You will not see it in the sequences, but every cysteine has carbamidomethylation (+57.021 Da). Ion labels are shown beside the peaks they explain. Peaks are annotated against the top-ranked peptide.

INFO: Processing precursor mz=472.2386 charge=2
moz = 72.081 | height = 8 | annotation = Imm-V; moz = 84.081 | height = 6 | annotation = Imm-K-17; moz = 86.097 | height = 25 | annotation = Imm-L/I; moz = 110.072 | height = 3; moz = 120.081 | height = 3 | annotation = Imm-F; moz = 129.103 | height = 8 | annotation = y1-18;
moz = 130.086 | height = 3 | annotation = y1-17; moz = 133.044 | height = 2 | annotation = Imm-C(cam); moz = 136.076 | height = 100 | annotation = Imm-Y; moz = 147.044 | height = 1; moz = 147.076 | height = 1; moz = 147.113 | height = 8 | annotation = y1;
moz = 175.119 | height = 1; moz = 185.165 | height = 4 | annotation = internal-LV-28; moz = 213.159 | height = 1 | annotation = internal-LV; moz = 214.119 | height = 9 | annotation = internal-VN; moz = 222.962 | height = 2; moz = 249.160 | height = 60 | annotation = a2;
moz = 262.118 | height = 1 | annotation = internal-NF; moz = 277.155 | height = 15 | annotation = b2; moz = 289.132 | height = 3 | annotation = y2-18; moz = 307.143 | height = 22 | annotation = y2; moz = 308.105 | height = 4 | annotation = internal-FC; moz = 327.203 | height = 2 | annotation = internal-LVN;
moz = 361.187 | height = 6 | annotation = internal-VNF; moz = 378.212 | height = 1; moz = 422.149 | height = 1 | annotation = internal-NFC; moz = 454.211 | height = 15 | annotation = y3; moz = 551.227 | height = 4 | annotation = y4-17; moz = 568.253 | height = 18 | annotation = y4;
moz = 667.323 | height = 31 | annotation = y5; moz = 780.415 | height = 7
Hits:
1) YLVNFCK (confidence 0.99)
Theoretical neutral mass: 942.4633 Da; Mass error: -0.7 ppm; Intensity explained: 96%; Backbone bonds with an ion: 5 of 6; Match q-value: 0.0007; Residues the ladder does not order: Y1-L2

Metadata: The sample material stems from Verticillium dahliae JR2. Experimental condition: strain: JR2; material: mycelium; medium: simulated xylem medium; time: 2 days; extract: GFP pull-down eluate. Cleavage enzyme: trypsin. The instrument in this experiment was Q Exactive HF. Fragments with a clear isotope pattern were recalculated as singly charged ions.